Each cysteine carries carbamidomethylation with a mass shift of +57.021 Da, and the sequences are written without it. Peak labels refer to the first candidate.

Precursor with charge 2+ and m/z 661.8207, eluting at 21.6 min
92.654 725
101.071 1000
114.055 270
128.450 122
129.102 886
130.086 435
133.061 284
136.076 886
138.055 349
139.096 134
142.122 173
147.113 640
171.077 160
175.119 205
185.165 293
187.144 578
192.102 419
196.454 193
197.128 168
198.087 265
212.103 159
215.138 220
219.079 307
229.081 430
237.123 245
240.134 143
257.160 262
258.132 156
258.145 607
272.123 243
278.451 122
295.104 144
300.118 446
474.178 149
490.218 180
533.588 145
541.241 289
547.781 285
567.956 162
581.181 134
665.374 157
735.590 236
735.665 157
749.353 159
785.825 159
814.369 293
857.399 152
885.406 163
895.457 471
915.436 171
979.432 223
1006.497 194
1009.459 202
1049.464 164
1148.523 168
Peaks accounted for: 101.071 (imm(Q)), 114.055 (b(1)), 129.102 (y(1)-H2O), 130.086 (y(1)-NH3), 136.076 (imm(Y)), 147.113 (y(1)), 229.081 (b(2)), 257.160 (y(2)-H2O), 258.145 (y(2)-NH3), 272.123 (a(3)), 300.118 (b(3)), 547.781 (y(9)(2+)), 665.374 (y(5)), 814.369 (b(7)), 885.406 (b(8)), 895.457 (y(7)), 1006.497 (y(8)-NH3)
Best candidate: (ac)-ADAQTERAYQK
Certainty: very strong
Other candidates: none close
Modifications: acetylation on the N-terminus
Precursor mass error: +0.5 ppm
Backbone bonds with an ion: 8 of 10
Order not fixed by the main ion series: T5-E6, Y9-Q10

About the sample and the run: Material from Sparus aurata was analysed. Proteolysis was carried out with trypsin. The instrument in this experiment was Q Exactive.